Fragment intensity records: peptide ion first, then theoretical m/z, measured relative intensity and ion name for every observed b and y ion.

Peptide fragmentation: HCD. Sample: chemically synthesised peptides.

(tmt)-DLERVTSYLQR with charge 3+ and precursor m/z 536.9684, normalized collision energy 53
345.197 (int. 999)[b1] 175.119 (int. 689)[y1] 458.281 (int. 500)[b2] 587.324 (int. 350)[b3]
372.216 (int. 160)[b4^2] 416.262 (int. 130)[y3] 666.357 (int. 120)[y5] 303.178 (int. 110)[y2]
579.325 (int. 100)[y4] 767.405 (int. 90)[y6] 866.473 (int. 60)[y7] 515.790 (int. 40)[b7^2]
472.274 (int. 30)[b6^2] 421.750 (int. 20)[b5^2]

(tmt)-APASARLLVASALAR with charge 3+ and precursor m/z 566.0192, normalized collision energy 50
175.119 (int. 999)[y1] 301.207 (int. 719)[b1] 469.297 (int. 260)[b3] 556.329 (int. 250)[b4]
588.346 (int. 200)[y6] 687.415 (int. 160)[y7] 392.237 (int. 150)[b6^2] 246.156 (int. 120)[y2]
800.499 (int. 120)[y8] 505.321 (int. 110)[b8^2] 517.309 (int. 110)[y5] 554.856 (int. 90)[b9^2]
627.366 (int. 90)[b5] 633.890 (int. 90)[b11^2] 913.583 (int. 90)[y9] 590.374 (int. 80)[b10^2]
398.260 (int. 70)[b2] 430.277 (int. 70)[y4] 1009.636 (int. 70)[b8] 359.240 (int. 60)[y3]
448.779 (int. 50)[b7^2] 669.409 (int. 30)[b12^2] 698.425 (int. 30)[y14^2] 614.380 (int. 10)[y12^2]

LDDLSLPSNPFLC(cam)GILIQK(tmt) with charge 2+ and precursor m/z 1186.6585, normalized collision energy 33
504.334 (int. 999)[y2] 730.502 (int. 839)[y4] 900.608 (int. 789)[y6] 1417.844 (int. 699)[y10]
1060.639 (int. 629)[y7] 376.276 (int. 589)[y1] 344.145 (int. 579)[b3] 617.418 (int. 569)[y3]
858.489 (int. 450)[y13^2] 709.426 (int. 340)[y10^2] 1715.972 (int. 330)[y13] 544.261 (int. 320)[b5]
1173.723 (int. 270)[y8] 229.118 (int. 210)[b2] 657.345 (int. 210)[b6] 457.229 (int. 170)[b4]
843.586 (int. 130)[y5]

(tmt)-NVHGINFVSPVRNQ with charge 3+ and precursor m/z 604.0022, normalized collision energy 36
319.185 (int. 999)[b4^2] 432.748 (int. 999)[b6^2] 700.374 (int. 659)[y6] 290.674 (int. 529)[b3^2]
443.282 (int. 370)[b2] 613.342 (int. 340)[y5] 506.282 (int. 280)[b7^2] 799.442 (int. 280)[y7]
375.727 (int. 220)[b5^2] 637.362 (int. 220)[b4] 580.340 (int. 210)[b3] 1060.553 (int. 160)[y9]
946.510 (int. 130)[y8] 344.213 (int. 110)[b1] 307.174 (int. 60)[y5^2] 750.446 (int. 60)[b5]
864.489 (int. 50)[b6] 417.220 (int. 40)[y3] 516.289 (int. 40)[y4] 147.076 (int. 30)[y1]
555.817 (int. 20)[b8^2] 1230.659 (int. 20)[y11] 261.119 (int. 10)[y2] 350.690 (int. 10)[y6^2]
599.333 (int. 10)[b9^2] 775.444 (int. 10)[b12^2] 1011.557 (int. 10)[b7] 1173.637 (int. 10)[y10]